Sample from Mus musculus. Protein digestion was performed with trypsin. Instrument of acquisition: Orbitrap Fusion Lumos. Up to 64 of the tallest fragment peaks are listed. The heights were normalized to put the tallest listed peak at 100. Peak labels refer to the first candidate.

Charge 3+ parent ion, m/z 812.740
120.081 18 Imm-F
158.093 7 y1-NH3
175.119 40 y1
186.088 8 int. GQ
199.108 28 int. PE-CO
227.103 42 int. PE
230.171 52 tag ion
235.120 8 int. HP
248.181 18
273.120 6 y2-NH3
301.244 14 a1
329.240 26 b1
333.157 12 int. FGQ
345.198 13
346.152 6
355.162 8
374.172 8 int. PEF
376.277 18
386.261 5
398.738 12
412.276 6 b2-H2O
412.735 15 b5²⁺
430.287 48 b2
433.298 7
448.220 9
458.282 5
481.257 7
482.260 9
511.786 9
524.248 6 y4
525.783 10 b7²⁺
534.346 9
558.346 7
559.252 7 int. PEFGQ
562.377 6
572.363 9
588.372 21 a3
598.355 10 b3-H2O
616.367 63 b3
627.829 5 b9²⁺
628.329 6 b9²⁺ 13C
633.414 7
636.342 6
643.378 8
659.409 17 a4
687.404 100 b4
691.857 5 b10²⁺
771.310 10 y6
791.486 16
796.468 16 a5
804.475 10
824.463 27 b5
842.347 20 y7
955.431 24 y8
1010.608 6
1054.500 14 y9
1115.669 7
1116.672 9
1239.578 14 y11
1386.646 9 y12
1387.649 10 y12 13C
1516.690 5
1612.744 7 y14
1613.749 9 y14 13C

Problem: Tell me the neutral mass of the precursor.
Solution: Neutral mass: 2435.198 Da; formula: (m/z − 1.00728) × 3.

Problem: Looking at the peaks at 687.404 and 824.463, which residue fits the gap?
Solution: The distance between the peaks is 137.059, which fits the residue mass of histidine (H), 137.059.

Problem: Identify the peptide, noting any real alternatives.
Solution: [TMT6plex]-VTWAHPEFGQVLASC[Carbamidomethyl]SFDR
Certainty: 99%
Next best: none

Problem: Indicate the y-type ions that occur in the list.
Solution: y1, y4, y6, y7, y8, y9, y11, y12 and y14.